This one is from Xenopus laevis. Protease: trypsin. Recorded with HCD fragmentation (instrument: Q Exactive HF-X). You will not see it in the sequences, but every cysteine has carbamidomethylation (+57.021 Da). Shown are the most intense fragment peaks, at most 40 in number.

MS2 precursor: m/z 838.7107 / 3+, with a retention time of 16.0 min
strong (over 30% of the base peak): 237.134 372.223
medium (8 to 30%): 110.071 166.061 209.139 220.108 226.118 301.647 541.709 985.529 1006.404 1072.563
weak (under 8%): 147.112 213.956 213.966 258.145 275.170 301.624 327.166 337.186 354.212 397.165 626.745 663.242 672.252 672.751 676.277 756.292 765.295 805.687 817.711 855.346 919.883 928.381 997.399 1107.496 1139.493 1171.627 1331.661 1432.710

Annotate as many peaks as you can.
mz,ion
147.112,y1 +K
275.170,y2 +Q
372.223,y3 +P
985.529,y9
1072.563,y10 +S
1171.627,y11 +V
1331.661,y12 +C
1432.710,y13 +T
1139.493,y20(2+)
805.687,y21(3+) +H
237.134,b2 +VH
397.165,b3 +C
541.709,b9(2+)
672.252,b11(2+) +TC
765.295,b13(2+) +VS
928.381,b16(2+) +PTQ
258.145,y2-17
354.212,y3-18
1107.496,y20-64(2+)
663.242,b11-18(2+)
756.292,b13-18(2+)
855.346,b15-18(2+)
1006.404,b18-18(2+)
209.139,a2
226.118,internal-PQ
327.166,internal-PTQ
110.071,immonium H
672.751,b11(2+) isotope

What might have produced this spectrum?
VHCNM(ox)ETGHTCVSPTQSSIPQK
Conf.: 0.99